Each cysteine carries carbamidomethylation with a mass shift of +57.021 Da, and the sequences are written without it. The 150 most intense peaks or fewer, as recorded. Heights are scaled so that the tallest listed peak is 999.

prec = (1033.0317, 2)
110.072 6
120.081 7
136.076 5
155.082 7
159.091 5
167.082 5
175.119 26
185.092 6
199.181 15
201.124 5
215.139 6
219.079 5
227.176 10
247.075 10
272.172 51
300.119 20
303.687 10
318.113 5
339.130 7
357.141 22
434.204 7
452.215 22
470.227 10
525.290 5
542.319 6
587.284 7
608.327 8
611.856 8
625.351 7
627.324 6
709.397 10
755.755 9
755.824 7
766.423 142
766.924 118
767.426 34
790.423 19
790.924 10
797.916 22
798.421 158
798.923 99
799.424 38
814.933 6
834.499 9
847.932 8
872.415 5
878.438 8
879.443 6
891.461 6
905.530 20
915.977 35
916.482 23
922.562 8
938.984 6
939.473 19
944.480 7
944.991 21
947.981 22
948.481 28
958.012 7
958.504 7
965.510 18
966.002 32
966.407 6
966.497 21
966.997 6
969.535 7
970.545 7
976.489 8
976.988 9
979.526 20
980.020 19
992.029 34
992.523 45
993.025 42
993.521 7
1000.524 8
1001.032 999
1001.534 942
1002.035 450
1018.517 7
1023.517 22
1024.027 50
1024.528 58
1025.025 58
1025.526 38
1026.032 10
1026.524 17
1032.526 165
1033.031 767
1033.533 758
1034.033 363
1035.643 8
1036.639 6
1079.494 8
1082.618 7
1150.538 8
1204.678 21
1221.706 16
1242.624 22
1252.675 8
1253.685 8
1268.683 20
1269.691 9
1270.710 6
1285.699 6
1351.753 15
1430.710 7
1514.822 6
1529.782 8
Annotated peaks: y1 = 175.119 | y2 = 272.172 | y4 = 542.319 | y11 = 1285.699 | y13(2+) = 798.421 | y16(2+) = 947.981 | y17(2+) = 976.489 | b5 = 470.227 | b11 = 1150.538 | y4-17 = 525.290 | y5-64 = 625.351 | y8-64 = 922.562 | y8-17 = 969.535 | y9-64 = 1035.643 | y9-17 = 1082.618 | y11-64 = 1221.706 | y11-17 = 1268.683 | y13-64(2+) = 766.423 | y16-64(2+) = 915.977 | y16-17(2+) = 939.473 | b5-18 = 452.215 | parent-64(2+) = 1001.032 | parent-18(2+) = 1024.027 | parent(2+) = 1033.031 | F immonium = 120.081 | Y immonium = 136.076 | y13-64(2+) M+1 = 766.924 | y13-64(2+) M+2 = 767.426 | y13(2+) M+1 = 798.923 | y13(2+) M+2 = 799.424 | y16-64(2+) M+1 = 916.482 | y16(2+) M+1 = 948.481 | y8-17 M+1 = 970.545 | y17(2+) M+1 = 976.988 | parent-64(2+) M+1 = 1001.534 | parent-64(2+) M+2 = 1002.035 | parent-18(2+) M+1 = 1024.528 | parent-18(2+) M+2 = 1025.025 | parent-18(2+) M+3 = 1025.526 | parent(2+) M+1 = 1033.533 | parent(2+) M+2 = 1034.033 | y9-64 M+1 = 1036.639 | y11-17 M+1 = 1269.691
Candidate sequences:
* LGPSDYFGEIALLM(+15.99)NRPR	60%
Observed mass: 2064.049 Da

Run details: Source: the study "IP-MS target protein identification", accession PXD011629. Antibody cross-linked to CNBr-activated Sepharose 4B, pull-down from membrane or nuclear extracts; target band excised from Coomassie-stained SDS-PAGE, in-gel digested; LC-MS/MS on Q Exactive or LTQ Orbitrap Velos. Conditions of this sample: material: SDS-PAGE gel band of immunoprecipitate; treatment: immunoprecipitation with monoclonal antibody; extract: antibody pull-down, in-gel digest. The enzyme used for digestion was trypsin. Note that fragmentation was by HCD.